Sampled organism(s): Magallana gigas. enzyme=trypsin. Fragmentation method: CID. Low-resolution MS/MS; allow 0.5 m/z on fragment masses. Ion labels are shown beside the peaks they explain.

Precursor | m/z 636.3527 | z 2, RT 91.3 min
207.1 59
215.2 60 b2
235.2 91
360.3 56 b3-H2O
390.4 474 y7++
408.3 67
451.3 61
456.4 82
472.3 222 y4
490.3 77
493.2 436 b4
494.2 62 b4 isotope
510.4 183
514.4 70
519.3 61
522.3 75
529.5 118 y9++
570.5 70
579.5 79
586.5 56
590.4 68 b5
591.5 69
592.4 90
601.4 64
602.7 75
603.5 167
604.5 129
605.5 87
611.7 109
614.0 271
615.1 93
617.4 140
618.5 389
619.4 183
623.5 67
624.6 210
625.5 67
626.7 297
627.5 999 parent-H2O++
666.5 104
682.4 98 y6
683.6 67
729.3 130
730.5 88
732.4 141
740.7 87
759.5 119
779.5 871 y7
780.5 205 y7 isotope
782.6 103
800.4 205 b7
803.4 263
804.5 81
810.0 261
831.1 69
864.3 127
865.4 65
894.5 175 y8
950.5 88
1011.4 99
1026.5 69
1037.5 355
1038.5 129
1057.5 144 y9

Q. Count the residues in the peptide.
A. The peptide is 11 residues long.

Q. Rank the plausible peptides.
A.
1. ITYDPPLPSLR (confidence 99%)